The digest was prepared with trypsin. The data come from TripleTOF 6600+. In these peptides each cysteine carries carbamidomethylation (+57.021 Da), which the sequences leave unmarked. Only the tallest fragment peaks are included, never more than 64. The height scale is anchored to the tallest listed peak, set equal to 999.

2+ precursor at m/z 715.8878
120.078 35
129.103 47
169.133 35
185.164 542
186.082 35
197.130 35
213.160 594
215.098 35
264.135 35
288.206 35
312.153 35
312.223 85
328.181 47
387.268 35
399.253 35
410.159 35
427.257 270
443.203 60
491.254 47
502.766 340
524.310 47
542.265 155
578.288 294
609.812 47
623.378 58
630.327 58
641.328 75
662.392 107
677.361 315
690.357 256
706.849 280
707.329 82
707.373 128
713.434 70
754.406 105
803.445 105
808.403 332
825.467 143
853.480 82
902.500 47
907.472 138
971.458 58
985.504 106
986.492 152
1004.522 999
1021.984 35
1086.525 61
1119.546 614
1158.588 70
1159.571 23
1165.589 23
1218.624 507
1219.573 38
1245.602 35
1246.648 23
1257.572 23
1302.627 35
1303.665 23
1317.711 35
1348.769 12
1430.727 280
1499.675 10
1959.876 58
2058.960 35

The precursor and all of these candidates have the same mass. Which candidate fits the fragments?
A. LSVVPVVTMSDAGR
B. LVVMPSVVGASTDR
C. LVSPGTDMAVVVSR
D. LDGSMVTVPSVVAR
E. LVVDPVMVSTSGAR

The peptide is LVVDPVMVSTSGAR (E).

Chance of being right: 99%
Fragment assignments:
ion	m/z
y5	491.254
y6	578.288
y7	677.361
y8	808.403
y9	907.472
y10	1004.522
y10²⁺	502.766
y11	1119.546
y12	1218.624
y12²⁺	609.812
b2	213.160
b3	312.223
b4	427.257
b5	524.310
b6	623.378
b7	754.406
b8	853.480
a2	185.164
precursor-NH3²⁺	707.373
int. PV-CO	169.133
int. PV	197.130